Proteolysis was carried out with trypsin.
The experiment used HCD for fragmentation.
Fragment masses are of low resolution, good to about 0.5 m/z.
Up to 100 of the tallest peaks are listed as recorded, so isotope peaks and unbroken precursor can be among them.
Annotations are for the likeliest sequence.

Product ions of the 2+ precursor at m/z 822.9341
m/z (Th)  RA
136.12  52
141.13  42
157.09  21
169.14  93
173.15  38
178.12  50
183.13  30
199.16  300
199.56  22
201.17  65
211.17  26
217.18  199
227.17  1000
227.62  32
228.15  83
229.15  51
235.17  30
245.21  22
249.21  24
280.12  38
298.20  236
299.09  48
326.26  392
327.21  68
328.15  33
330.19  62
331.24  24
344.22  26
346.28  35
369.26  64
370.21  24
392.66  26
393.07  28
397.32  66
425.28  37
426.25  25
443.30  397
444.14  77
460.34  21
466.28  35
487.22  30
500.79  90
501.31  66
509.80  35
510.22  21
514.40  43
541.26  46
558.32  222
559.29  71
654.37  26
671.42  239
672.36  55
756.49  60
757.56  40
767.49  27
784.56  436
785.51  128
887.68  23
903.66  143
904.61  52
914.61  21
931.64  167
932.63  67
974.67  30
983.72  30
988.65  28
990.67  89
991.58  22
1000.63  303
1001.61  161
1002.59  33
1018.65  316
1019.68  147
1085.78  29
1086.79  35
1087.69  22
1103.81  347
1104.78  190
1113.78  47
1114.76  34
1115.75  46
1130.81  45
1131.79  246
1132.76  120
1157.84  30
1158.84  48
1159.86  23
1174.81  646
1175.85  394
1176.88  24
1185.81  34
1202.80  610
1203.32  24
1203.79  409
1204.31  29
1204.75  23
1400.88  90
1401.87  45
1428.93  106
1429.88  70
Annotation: y2 +VV (217.18), y3 +E (346.28), y5 +AP (514.40), y9 (974.67), y11 +DL (1202.80), b5 (558.32), b6 +L (671.42), b7 +L (784.56), b8 +F (931.64), b9 +S (1018.65), b10 +I (1131.79), b13 +APE (1428.93), b5-NH3 (541.26), b6-NH3 (654.37), b7-NH3 (767.49), b8-NH3 (914.61), b9-H2O (1000.63), b10-H2O (1113.78), a7 (756.49), a8 (903.66), a9 (990.67), a11 (1174.81), a13 (1400.88), b4 or y4 (443.30), b5 M+1 (559.29), b6 M+1 (672.36), b7 M+1 (785.51), b8 M+1 (932.63), b9 M+1 (1019.68), b10 M+1 (1132.76), b13 M+1 (1429.88)
Candidate: RGNDDLLFSIAPEVV
Assignment confidence: confident
PTMs: none; Calculated monoisotopic mass: 1643.8519 Da; Precursor error: +1.1 ppm; Intensity explained: 47%; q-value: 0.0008; Precursor neutral mass: 1643.854 Da; Peptide ends: one end was not made by the enzyme